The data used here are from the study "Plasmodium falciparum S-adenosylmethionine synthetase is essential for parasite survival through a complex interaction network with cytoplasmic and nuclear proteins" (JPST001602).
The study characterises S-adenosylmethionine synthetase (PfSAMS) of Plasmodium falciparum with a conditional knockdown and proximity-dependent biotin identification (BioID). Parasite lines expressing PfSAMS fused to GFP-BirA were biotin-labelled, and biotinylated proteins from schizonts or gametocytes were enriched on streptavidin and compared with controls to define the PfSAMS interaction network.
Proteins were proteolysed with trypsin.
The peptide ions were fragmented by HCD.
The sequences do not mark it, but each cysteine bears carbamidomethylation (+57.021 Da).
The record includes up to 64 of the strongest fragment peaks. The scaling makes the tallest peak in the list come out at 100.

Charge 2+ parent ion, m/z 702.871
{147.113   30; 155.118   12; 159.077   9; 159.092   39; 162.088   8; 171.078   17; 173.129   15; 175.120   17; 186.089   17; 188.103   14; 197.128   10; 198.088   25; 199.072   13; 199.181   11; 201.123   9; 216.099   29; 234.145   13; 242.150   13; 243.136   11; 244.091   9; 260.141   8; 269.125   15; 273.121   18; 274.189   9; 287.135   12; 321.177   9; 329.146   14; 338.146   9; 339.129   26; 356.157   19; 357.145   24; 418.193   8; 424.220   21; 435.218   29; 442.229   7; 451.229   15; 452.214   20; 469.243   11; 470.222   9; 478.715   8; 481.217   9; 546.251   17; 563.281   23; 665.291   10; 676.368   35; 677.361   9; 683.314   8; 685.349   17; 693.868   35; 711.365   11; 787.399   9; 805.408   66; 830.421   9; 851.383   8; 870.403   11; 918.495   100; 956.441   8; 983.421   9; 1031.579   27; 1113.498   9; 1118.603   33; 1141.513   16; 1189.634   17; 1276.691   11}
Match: QSASIIELQNSSK
Confidence: 0.99
Mods: none
Monoisotopic mass: 1403.7256 Da
Intensity explained: 64%
Bond coverage: 12 of 12
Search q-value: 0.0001
Residues whose order the peaks leave open: none
Peak identities: 147.113: y1+; 159.077: internal SA; 173.129: internal SI-CO; 188.103: a2+; 198.088: b2-H2O+; 199.072: b2-NH3+; 201.123: internal SI; 216.099: b2+; 234.145: y2+; 242.150: internal LQ; 243.136: internal IE; 269.125: b3-H2O+; 287.135: b3+; 321.177: y3+; 356.157: b4-H2O+; 357.145: b4-NH3+; 418.193: y4-NH3+; 435.218: y4+; 451.229: y8-NH3++; 469.243: b5-H2O+; 470.222: b5-NH3+; 546.251: y5-NH3+; 563.281: y5+; 676.368: y6+; 693.868: prec-H2O++; 711.365: b7-H2O+; 787.399: y7-H2O+; 805.408: y7+; 918.495: y8+; 1031.579: y9+; 1118.603: y10+; 1189.634: y11+; 1276.691: y12+